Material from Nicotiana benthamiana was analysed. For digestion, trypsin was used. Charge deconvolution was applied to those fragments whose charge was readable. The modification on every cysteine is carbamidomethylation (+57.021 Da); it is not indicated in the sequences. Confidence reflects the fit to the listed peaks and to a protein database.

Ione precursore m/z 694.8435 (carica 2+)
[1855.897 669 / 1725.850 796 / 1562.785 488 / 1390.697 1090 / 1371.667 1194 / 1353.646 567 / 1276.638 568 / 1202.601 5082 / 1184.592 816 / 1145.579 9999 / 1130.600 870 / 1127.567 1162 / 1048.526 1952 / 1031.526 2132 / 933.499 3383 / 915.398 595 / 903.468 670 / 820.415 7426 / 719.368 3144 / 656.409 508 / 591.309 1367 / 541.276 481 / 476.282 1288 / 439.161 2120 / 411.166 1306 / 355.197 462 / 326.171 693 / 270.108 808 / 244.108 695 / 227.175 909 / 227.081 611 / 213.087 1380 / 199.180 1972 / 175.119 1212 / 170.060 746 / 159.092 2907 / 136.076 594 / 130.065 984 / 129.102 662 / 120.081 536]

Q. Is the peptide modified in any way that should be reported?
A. The answer is no.

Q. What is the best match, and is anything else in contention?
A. WGPDLTQDTTVR - 99%

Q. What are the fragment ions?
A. 175.119: y1; 476.282: y4; 591.309: y5; 719.368: y6; 820.415: y7; 933.499: y8; 1048.526: y9; 1145.579: y10; 1202.601: y11; 244.108: b2; 1127.567: y10-18; 1184.592: y11-18; 213.087: PD internal; 270.108: GPD internal; 326.171: PDL internal; 159.092: W immonium

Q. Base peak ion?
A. m/z 1145.579 is due to y10, that is, the last 10 residues (PDLTQDTTVR), charge 1+.

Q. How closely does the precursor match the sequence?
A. m/z calculated: 694.8439. Resulting error: -0.5 ppm.